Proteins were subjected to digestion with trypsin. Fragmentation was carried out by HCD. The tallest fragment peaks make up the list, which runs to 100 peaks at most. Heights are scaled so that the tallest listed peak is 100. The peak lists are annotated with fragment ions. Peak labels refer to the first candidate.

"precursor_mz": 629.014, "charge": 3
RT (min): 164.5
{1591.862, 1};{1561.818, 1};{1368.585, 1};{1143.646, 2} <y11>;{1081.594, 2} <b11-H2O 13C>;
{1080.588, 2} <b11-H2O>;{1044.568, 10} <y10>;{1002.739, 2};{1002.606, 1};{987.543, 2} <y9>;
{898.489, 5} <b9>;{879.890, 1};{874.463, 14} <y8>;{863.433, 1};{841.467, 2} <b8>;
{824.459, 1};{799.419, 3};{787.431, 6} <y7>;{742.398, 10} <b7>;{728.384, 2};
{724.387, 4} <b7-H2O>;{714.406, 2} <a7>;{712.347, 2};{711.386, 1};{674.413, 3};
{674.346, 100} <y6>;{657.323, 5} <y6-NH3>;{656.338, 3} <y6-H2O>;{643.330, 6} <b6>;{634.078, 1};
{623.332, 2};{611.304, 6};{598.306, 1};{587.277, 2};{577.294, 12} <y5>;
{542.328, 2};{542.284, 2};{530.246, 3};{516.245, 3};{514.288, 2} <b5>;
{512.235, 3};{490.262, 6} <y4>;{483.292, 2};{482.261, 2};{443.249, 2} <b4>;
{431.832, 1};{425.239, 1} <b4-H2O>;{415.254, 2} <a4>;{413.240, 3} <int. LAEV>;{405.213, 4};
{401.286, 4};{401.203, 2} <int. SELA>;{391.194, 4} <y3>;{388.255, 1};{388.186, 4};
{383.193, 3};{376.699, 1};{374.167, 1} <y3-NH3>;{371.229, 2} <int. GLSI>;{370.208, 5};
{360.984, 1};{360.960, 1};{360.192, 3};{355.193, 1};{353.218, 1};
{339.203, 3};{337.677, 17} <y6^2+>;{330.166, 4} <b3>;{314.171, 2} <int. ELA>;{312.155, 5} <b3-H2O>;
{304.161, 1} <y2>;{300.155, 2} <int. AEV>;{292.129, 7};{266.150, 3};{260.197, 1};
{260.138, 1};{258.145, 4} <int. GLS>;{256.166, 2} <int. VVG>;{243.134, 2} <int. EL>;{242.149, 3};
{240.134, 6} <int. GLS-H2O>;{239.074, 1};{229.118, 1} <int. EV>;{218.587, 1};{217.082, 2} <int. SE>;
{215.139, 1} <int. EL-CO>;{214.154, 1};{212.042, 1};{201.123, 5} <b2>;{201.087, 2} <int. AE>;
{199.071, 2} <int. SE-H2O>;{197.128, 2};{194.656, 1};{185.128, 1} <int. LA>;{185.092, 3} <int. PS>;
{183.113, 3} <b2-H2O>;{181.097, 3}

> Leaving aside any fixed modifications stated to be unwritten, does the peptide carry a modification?
Modifications to report: none.

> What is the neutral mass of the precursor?
Neutral mass = 3 × (m/z − 1.00728) = 1884.020 Da.

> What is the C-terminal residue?
Residue: arginine (R).

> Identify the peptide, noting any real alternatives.
LSELAEVVGLSIPSVSER
Reliability: very strong

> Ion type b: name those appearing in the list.
b2, b3, b4, b5, b6, b7, b8 and b9.

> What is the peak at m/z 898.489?
mz=898.489; ion=b9; description=the first 9 residues (LSELAEVVG), charge 1+

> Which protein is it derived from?
Transcriptional regulator, AsnC family (CT1412, Q8KCK3), residues 24 to 41.